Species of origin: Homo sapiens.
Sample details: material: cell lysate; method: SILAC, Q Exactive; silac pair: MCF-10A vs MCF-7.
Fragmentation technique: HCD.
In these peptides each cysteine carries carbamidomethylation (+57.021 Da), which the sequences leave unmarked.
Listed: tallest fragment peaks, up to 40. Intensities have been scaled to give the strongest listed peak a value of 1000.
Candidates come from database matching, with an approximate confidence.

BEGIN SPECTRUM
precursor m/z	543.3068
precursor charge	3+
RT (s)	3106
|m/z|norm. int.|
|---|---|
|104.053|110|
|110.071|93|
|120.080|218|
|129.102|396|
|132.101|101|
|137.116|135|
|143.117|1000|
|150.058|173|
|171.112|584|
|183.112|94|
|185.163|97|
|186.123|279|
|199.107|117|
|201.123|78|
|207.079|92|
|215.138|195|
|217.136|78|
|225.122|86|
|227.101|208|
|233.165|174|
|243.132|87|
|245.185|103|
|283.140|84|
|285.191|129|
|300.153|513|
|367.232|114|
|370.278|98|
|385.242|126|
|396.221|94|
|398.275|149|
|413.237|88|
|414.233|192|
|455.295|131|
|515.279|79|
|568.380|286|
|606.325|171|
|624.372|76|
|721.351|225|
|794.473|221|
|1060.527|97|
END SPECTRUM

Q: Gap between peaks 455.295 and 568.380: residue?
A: Gap: 113.085 | Match: leucine or isoleucine (L/I) | Residue mass: 113.084

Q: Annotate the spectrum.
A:
150.06: y1 +M
207.08: y2 +G
606.33: y6
721.35: y7 +N(+0.98)
1060.53: y10 +PEL
171.11: b2 +AV
455.30: b5 +GKV
568.38: b6 +I
794.47: b8 +PE
143.12: a2
186.12: int(GK)
199.11: int(PE-CO)
215.14: int(LT)
225.12: int(EL-H2O)
227.10: int(PE)
243.13: int(EL)
285.19: int(VGK)
398.28: int(GKVI)
414.23: int(LN(+0.98)GK)
104.05: imm M

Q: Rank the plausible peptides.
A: AVGKVIPELN(+0.98)GKLTGM - 99%

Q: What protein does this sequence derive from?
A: Glyceraldehyde-3-phosphate dehydrogenase (GAPDH, P04406), residues 216 to 231.

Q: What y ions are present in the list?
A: y1, y2, y6, y7 and y10.

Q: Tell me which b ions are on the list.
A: b2, b5, b6 and b8.